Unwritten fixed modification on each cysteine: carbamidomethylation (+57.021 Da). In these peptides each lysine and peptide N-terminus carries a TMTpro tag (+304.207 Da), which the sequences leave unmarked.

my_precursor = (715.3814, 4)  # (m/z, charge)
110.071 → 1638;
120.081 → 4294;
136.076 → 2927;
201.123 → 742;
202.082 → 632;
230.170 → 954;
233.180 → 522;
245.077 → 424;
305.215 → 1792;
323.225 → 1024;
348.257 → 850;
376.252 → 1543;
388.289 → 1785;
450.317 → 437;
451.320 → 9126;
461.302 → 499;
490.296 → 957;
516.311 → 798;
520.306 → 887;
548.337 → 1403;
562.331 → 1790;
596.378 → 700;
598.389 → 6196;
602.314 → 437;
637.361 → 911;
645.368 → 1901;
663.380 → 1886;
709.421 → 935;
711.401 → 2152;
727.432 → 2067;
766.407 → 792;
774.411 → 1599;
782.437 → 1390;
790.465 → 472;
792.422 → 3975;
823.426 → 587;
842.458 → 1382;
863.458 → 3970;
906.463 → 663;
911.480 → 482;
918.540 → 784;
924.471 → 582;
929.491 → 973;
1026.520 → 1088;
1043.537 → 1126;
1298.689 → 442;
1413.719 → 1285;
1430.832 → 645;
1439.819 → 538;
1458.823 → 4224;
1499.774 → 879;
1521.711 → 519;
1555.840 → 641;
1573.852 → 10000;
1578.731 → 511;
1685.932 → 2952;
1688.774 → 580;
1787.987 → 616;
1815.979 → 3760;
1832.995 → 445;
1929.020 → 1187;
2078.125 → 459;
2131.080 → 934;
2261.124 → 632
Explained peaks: 120.08 imm(F) | 136.08 imm(Y) | 202.08 internal-NS | 245.08 internal-DE | 305.22 tag ion | 348.26 a1 | 376.25 b1 | 451.32 y1 | 548.34 internal-KD | 562.33 b2 | 596.38 internal-YK | 598.39 y2 | 645.37 b3-H2O | 663.38 b3 | 709.42 y3-H2O | 711.40 internal-YKD | 727.43 y3 | 774.41 b4-H2O | 782.44 internal-AYKD | 790.47 internal-KDLE | 792.42 b4 | 842.46 y4 | 863.46 b5 | 911.48 y5-H2O | 929.49 y5 | 1026.52 b6 | 1043.54 y6 | 1430.83 a7 | 1458.82 b7 | 1555.84 b8-H2O | 1573.85 b8 | 1787.99 a10 | 1815.98 b10 | 1833.00 y10 | 2261.12 b14
Assignment: AWTEAYKDLENSDEFK
How sure: secure
PTMs: only the fixed ones
Molecular formula: C111[13C]21H199N23[15N]6O40
Calculated monoisotopic mass: 2857.4956 Da
Mass error: +0.3 ppm
Protein: BMP/retinoic acid-inducible neural-specific protein 1 (Brinp1, Q925T8)
Position in protein: 296-311
Organism: Rattus norvegicus
Observed mass: 2857.496 Da

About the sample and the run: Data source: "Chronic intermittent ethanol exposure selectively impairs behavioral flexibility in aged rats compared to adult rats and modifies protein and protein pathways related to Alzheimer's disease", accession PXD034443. This one is from Rattus norvegicus. Digestion of the proteins employed trypsin. Tandem mass spectra were obtained on Q Exactive HF.